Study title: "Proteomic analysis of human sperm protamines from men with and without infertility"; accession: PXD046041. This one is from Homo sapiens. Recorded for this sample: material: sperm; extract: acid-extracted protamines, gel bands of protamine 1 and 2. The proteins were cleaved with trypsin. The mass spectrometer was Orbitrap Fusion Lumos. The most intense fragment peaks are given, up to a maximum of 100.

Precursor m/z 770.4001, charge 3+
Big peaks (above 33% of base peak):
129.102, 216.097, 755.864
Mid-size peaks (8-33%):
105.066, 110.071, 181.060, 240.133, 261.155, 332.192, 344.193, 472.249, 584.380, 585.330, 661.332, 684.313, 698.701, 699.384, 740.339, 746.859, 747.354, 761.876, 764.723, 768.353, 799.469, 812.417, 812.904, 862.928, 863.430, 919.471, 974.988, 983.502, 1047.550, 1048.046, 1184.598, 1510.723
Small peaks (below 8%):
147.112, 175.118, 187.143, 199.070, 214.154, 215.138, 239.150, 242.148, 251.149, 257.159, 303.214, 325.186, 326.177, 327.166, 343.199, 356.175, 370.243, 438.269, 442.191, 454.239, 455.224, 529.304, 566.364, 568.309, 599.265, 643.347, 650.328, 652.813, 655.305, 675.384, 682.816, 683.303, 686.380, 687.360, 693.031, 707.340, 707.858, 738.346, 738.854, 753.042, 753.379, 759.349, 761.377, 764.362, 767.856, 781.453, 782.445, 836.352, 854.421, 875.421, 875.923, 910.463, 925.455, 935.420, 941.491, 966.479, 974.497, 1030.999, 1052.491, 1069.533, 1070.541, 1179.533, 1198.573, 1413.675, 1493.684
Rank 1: SQKQITIPSQEQEHSQKANK (prob. 99%)
Elemental formula: C96H161N31O35; Monoisotopic mass: 2308.1771 Da; Mass error: +0.6 ppm; Matched intensity: 71%; Bond coverage: 15 of 19; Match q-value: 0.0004; Taxon: Homo sapiens; Neutral mass: 2308.178 Da; Order taken from the database: S1-Q2, S9-Q10, E13-H14, S15-Q16
Assignments: immonium H (110.07), y1-H2O (129.10), y1 (147.11), int IT-CO (187.14), b2-NH3 (199.07), int QI-CO (214.15), int IT (215.14), b2 (216.10), int QI (242.15), int QK (257.16), y2 (261.16), int QIT-H2O (325.19), b3-H2O (326.18), b3-NH3 (327.17), y3 (332.19), int QIT (343.20), b3 (344.19), int KQI (370.24), int PSQE (442.19), b4-H2O (454.24), b4-NH3 (455.22), b4 (472.25), b5-NH3 (568.31), b5 (585.33), y11-NH3²⁺ (655.31), y6 (675.38), b6 (686.38), y18³⁺ (698.70), y12²⁺ (707.34), y13-H2O²⁺ (746.86), y13-NH3²⁺ (747.35), y13²⁺ (755.86), parent-NH3³⁺ (764.72), b7-H2O (781.45), b7-NH3 (782.45), b7 (799.47), y14²⁺ (812.42), y15-NH3²⁺ (854.42), y15²⁺ (862.93), y15²⁺ 13C (863.43), y16-H2O²⁺ (910.46), y16²⁺ (919.47), b16²⁺ (925.46), y8 (941.49), y17-H2O²⁺ (974.50), y17-NH3²⁺ (974.99), y17²⁺ (983.50), y18²⁺ (1047.55), y18²⁺ 13C (1048.05), y9 (1069.53), y9 13C (1070.54), y10 (1198.57), y12 (1413.68), y13-NH3 (1493.68), y13 (1510.72)